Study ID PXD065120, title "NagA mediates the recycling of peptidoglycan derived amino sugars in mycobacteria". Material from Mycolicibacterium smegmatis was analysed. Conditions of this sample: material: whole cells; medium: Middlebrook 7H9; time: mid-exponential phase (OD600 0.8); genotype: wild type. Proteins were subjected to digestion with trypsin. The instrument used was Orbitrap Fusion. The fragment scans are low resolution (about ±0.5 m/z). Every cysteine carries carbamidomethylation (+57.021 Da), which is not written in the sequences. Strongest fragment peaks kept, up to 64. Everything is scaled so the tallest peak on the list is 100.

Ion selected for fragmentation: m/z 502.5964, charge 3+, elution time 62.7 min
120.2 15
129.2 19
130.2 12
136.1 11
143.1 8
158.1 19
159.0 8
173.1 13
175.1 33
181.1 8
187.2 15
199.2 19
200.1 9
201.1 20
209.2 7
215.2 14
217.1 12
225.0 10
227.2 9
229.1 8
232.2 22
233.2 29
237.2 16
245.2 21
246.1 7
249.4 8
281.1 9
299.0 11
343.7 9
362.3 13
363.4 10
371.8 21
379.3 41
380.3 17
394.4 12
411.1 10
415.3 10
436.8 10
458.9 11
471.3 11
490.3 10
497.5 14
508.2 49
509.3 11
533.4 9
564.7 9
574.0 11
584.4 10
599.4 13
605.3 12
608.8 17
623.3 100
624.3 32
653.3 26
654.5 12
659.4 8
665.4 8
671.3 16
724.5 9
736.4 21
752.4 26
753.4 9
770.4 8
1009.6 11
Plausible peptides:
- LFVHSSVIDEFGR - 99%
Theoretical neutral mass: 1504.7674 Da
Precursor error: -0.0 ppm
Bonds covered: 10 of 12
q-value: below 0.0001
Fragment annotation:
120.2,imm. F
158.1,y_1-NH3
175.1,y_1
215.2,y_2-NH3
232.2,y_2
233.2,a_2
249.4,b_4 2+
379.3,y_3
490.3,y_4-H2O
508.2,y_4
509.3,y_4 isotope
574.0,y_10 2+
584.4,b_5
605.3,y_5-H2O
623.3,y_5
624.3,y_5 isotope
653.3,b_6-H2O
654.5,b_6-H2O isotope
671.3,b_6
736.4,y_6
752.4,b_7-H2O
753.4,b_7-H2O isotope
770.4,b_7
1009.6,y_9